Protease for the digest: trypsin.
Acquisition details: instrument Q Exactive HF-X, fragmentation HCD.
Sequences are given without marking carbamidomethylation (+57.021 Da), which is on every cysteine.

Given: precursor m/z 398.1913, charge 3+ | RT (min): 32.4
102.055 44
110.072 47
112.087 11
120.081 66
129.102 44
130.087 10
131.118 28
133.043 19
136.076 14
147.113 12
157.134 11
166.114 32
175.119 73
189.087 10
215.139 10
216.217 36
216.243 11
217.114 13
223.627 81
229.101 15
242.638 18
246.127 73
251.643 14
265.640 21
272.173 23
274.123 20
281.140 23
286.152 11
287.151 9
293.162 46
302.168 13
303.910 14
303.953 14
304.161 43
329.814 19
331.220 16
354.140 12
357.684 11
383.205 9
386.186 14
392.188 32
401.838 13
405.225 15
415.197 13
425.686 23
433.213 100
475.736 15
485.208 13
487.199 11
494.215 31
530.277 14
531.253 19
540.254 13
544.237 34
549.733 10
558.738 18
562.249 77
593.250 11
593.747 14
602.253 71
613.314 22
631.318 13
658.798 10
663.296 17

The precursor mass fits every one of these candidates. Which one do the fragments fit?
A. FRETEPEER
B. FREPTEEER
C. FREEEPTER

B
Matched ions (b and y): 4 for A, 8 for B and 4 for C.

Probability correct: 98%
Fragment annotation: imm E = 102.055; imm R-NH3 = 112.087; imm F = 120.081; y1 = 175.119; b3²⁺ = 217.114; b4²⁺ = 265.640; y2-H2O = 286.152; b2-NH3 = 287.151; y2 = 304.161; internal REP = 383.205; parent-H2O³⁺ = 392.188; a3 = 405.225; y3-H2O = 415.197; b4 = 530.277; y4-H2O = 544.237; y4 = 562.249; b5-H2O = 613.314; b5 = 631.318; y5 = 663.296